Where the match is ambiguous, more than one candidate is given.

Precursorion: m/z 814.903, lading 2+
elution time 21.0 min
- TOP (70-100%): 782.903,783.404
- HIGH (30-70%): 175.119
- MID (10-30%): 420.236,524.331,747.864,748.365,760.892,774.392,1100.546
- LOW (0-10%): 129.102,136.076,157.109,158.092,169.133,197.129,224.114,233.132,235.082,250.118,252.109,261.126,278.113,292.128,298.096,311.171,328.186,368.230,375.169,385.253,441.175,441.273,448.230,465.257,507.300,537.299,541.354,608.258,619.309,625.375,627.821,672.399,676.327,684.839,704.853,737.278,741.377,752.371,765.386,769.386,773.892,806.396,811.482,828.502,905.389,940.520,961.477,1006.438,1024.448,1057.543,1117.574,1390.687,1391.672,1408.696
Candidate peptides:
1. M(ox)LNHC(cam)ESVTPLRR, almost certain, 99%
Mods: oxidation on M1 and carbamidomethylation on C5 | Formula: C66H113N23O21S2 | Backbone bonds with an ion: 7 of 12 | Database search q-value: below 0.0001 | Organism: Proteus mirabilis | Precursor neutral mass: 1627.791 Da | Stretches of unproven order: C5-E6, S7-T9, P10-R12
Annotation: 175.119 = y1 +R; 541.354 = y4 +PLR; 828.502 = y7 +SVT; 1117.574 = y9 +C(cam)E; 627.821 = y10²⁺ +H; 684.839 = y11²⁺ +N; 741.377 = y12²⁺ +L; 261.126 = b2 +M(ox)L; 375.169 = b3 +N; 157.109 = y1-H2O; 158.092 = y1-NH3; 524.331 = y4-NH3; 625.375 = y5-NH3; 811.482 = y7-NH3; 940.520 = y8-NH3; 1100.546 = y9-NH3; 619.309 = y10-NH3²⁺; 676.327 = y11-NH3²⁺; 197.129 = b2-CH4SO; 311.171 = b3-CH4SO; 448.230 = b4-CH4SO; 608.258 = b5-CH4SO; 1024.448 = b9-CH4SO; 1390.687 = b12-CH4SO; 233.132 = a2; 782.903 = precursor-CH4SO²⁺; 806.396 = precursor-NH3²⁺; 783.404 = precursor-CH4SO²⁺ M+1

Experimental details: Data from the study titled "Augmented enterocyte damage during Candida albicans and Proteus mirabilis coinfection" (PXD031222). Species in the dataset: Candida albicans and Proteus mirabilis HI4320. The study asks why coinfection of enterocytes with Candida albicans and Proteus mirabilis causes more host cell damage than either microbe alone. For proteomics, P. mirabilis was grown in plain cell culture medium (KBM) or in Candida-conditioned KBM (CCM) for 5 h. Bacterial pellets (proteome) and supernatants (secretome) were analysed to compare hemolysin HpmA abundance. Experimental condition: strain: HI4320; medium: KBM cell culture medium; treatment: none (unconditioned medium); time: 5 h. For digestion, trypsin was used. The mass spectrometer used for acquisition was Q Exactive HF.